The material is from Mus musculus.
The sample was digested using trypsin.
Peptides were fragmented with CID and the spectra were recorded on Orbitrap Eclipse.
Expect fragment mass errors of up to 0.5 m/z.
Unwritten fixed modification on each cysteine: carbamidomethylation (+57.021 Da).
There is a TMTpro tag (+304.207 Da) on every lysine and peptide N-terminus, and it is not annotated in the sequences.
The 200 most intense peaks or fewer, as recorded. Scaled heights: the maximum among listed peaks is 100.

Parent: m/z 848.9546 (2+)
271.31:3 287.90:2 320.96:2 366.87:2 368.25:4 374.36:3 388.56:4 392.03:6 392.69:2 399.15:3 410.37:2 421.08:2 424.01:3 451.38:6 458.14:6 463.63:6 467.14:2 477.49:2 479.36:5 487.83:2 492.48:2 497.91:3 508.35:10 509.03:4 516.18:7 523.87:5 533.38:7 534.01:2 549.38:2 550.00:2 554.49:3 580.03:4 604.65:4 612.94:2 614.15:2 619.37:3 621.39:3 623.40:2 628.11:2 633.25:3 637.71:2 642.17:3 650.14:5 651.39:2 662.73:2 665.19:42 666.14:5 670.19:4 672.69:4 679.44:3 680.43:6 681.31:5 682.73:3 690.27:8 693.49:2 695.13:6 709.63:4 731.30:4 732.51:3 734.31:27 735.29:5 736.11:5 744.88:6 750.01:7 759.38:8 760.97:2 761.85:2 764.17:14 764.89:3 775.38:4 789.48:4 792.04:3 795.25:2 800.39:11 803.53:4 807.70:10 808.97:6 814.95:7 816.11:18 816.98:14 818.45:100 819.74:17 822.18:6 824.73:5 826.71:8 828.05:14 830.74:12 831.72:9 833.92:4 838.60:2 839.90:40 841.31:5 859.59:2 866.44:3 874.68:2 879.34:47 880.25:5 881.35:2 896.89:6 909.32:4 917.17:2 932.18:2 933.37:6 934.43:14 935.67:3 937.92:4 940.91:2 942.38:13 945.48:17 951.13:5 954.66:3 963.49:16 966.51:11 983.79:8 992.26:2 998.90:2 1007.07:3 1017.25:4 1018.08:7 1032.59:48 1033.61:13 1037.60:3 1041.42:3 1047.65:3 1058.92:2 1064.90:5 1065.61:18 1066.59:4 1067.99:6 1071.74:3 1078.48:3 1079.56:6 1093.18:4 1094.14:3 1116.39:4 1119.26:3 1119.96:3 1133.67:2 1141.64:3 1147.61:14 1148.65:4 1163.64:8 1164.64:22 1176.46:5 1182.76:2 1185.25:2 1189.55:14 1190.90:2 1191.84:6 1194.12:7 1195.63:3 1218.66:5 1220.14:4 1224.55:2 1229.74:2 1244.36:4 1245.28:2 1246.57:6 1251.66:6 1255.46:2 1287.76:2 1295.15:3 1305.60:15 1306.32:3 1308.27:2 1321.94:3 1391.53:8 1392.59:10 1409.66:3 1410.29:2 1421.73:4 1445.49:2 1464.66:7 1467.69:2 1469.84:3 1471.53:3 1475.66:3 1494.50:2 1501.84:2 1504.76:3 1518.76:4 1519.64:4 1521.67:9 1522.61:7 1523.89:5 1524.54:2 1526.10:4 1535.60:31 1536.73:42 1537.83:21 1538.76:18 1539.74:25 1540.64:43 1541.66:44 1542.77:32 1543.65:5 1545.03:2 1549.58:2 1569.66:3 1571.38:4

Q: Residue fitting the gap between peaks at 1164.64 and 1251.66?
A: With a residue mass of 87.03, serine (S) matches the gap of 87.02.

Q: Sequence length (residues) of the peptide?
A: 14 residues.

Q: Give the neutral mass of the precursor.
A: 1695.895 Da, which is the difference m/z − 1.00728 multiplied by 2.

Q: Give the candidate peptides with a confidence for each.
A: SSADVDSVVSGTLR
Certainty: 0.99

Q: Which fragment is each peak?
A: b2 (479.36), y5 (533.38), b4 (665.19), b4 isotope (666.14), b5 (764.17), y8-H2O (800.39), y8 (818.45), p-H2O++ (839.90), b6 (879.34), b6 isotope (880.25), b7 (966.51), y10 (1032.59), y10 isotope (1033.61), b8 (1065.61), b8 isotope (1066.59), y11 (1147.61), y11 isotope (1148.65), b9 (1164.64), y12 (1218.66), b10 (1251.66), y13 (1305.60), b12-H2O (1391.53), b12 (1409.66), b13-H2O (1504.76)

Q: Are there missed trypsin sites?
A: No.

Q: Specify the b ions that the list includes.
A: b2, b4, b5, b6, b7, b8, b9, b10 and b12.

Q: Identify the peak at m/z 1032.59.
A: m/z 1032.59 is assigned as y10, that is, the last 10 residues (VDSVVSGTLR), charge 1+.